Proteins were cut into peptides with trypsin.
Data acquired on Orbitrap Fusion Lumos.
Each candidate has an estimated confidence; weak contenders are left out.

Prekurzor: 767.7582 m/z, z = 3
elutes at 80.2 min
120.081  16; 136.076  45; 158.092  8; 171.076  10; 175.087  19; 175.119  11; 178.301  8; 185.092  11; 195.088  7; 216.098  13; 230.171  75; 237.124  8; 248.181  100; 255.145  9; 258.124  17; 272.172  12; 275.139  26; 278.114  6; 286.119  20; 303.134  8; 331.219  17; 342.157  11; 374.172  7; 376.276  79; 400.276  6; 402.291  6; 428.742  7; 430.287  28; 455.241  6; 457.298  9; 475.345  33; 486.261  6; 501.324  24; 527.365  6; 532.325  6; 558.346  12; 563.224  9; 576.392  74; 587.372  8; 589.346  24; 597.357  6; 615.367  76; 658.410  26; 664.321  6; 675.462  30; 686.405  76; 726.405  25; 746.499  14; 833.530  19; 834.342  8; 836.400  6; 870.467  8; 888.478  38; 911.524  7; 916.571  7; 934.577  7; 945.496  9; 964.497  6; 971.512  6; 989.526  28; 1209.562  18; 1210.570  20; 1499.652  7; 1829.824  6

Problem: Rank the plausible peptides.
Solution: [TMT6plex]-TVAGGAW[Oxidation]TYNTTSAVTVK[TMT6plex]
Probability: 90%

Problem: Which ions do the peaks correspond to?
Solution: 136.08 (imm(Y)), 216.10 (int NT), 230.17 (whole tag), 278.11 (int YN), 331.22 (b1), 376.28 (y1), 402.29 (a2), 430.29 (b2), 475.35 (y2), 501.32 (b3), 558.35 (b4), 576.39 (y3), 587.37 (a5), 597.36 (b5-H2O), 615.37 (b5), 658.41 (a6), 675.46 (y4), 686.41 (b6), 746.50 (y5), 833.53 (y6), 870.47 (b7-H2O), 888.48 (b7), 916.57 (y7-H2O), 934.58 (y7), 971.51 (b8-H2O), 989.53 (b8)

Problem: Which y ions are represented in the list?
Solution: y1, y2, y3, y4, y5, y6 and y7.

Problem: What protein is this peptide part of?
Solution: Large ribosomal subunit protein eL43 (Rpl37a, P61514), residues 63 to 80.